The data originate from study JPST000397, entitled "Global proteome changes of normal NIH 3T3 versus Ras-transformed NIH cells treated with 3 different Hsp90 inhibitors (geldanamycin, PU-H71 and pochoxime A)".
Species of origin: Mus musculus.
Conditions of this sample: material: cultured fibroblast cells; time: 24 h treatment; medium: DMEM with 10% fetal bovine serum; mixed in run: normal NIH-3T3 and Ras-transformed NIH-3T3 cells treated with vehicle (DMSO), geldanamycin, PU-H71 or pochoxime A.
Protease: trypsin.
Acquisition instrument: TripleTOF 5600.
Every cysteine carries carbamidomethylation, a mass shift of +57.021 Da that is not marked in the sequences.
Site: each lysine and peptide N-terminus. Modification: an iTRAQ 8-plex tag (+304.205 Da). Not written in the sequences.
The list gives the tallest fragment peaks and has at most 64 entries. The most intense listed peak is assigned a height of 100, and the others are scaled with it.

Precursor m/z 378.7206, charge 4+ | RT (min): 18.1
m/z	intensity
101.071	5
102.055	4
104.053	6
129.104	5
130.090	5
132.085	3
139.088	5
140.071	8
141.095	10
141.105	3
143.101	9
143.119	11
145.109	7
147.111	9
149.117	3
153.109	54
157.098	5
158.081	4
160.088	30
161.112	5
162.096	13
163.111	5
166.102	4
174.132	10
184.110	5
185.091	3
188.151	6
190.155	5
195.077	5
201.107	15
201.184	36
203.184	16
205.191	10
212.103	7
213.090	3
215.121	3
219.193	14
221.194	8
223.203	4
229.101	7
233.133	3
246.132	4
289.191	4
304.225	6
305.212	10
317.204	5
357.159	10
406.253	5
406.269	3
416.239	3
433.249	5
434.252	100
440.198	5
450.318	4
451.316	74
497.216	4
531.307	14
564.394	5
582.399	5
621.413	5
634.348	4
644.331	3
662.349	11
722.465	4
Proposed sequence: EPMQTGIK
Estimated confidence: 75%
Could also be: EPMQTGLK 25%
Precursor neutral mass: 1510.853 Da
Assigned peaks under the best match: b1 at 434.25 | y1 at 451.32 | b2 at 531.31 | b3 at 662.35 | cleaved tag at 305.21 | internal-PMQ at 357.16 | immonium M at 104.05 | y3 at 621.41 | a1 at 406.25 | immonium Q at 101.07 | y2 at 564.39 | immonium E at 102.06 | a3 at 634.35 | y4 at 722.47 | b3-H2O at 644.33